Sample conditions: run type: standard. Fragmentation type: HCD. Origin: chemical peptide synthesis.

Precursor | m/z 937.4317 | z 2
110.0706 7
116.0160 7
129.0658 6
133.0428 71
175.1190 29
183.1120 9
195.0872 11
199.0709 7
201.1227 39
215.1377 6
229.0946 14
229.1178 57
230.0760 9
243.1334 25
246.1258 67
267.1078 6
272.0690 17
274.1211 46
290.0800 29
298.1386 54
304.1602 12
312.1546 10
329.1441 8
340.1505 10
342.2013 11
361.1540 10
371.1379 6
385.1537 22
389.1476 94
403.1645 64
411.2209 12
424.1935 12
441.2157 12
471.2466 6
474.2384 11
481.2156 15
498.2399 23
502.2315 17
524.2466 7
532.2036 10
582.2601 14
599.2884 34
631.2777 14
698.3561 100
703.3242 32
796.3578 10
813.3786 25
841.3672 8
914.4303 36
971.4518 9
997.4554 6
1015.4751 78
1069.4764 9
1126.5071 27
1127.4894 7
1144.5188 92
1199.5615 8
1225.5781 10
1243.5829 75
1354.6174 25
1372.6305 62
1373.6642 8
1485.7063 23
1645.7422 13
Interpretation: VEC[Carbamidomethyl]LEVETTDVTGHER
Probability: 99%
Modified residues: carbamidomethylation on C3; Cleavages seen: 14 of 15; Order taken from the database: V1-E2
Ions assigned: y6 698.3561, b3 389.1476, y10 1144.5188, y9 1015.4751, y11 1243.5829, C(cam) immonium 133.0428, C[Carbamidomethyl]L-CO internal 246.1258, EC[Carbamidomethyl]L internal 403.1645, y12 1372.6305, b2 229.1178, C[Carbamidomethyl]L internal 274.1211, a2 201.1227, y8 914.4303, y5 599.2884, y1 175.1190, EC[Carbamidomethyl] internal 290.0800, y10-H2O 1126.5071, LE internal 243.1334, y12-H2O 1354.6174, y7 813.3786, y13 1485.7063, y4 498.2399, EC[Carbamidomethyl]L-H2O internal 385.1537, b4 502.2315, EC[Carbamidomethyl]-H2O internal 272.0690, y4-NH3 481.2156, y5-NH3 582.2601, b5 631.2777, y14 1645.7422, y2 304.1602, y3-NH3 424.1935, y3 441.2157, GH internal 195.0872, a4 474.2384, LEV internal 342.2013, a3 361.1540, EC[Carbamidomethyl]LE internal 532.2036, y11-H2O 1225.5781, y7-NH3 796.3578, b7-H2O 841.3672, H immonium 110.0706, y10-NH3 1127.4894, HE internal 267.1078, LE-CO internal 215.1377, b3-H2O 371.1379, LEVE internal 471.2466